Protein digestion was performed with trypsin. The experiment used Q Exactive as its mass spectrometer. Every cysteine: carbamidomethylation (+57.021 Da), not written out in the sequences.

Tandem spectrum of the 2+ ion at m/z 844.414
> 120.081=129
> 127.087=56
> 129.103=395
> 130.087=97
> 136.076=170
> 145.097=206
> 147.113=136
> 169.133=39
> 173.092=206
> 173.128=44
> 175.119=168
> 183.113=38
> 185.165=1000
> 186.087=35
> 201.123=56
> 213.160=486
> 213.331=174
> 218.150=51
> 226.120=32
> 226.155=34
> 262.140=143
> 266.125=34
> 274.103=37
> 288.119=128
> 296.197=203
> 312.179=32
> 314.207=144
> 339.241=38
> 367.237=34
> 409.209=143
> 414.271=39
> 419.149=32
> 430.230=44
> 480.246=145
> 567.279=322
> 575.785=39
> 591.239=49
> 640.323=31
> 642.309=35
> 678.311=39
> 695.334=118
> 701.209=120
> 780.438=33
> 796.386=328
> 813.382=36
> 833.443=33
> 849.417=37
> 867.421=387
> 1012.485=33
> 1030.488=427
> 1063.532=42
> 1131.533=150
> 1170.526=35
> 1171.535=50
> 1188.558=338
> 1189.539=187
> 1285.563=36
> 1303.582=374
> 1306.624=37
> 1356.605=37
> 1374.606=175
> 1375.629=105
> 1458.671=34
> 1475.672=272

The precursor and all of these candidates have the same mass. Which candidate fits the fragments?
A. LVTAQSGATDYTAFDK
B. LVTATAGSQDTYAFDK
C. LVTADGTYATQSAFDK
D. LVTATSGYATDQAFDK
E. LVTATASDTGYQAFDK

LVTADGTYATQSAFDK, listed as C. The b and y ions that match come to 9 for A, 9 for B, 16 for C, 9 for D and 9 for E.

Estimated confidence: 99%
Fragment assignments:
185.165: a(2)
213.160: b(2)
1030.488: y(9)
129.103: y(1)-H2O
867.421: y(8)
1303.582: y(12)
1188.558: y(11)
796.386: y(7)
567.279: y(5)
1475.672: y(14)
173.092: int TA
145.097: int TA-CO
296.197: b(3)-H2O
1374.606: y(13)
136.076: immonium Y
1131.533: y(10)
480.246: y(4)
314.207: b(3)
409.209: y(3)
262.140: y(2)
147.113: y(1)
120.081: immonium F
288.119: int TAD
695.334: y(6)
130.087: y(1)-NH3
201.123: int VT
1171.535: y(11)-NH3
173.128: int VT-CO
678.311: y(6)-NH3
183.113: int VT-H2O
849.417: y(8)-H2O
274.103: int DGT
1356.605: y(13)-H2O
1285.563: y(12)-H2O
367.237: b(4)-H2O
1012.485: y(9)-H2O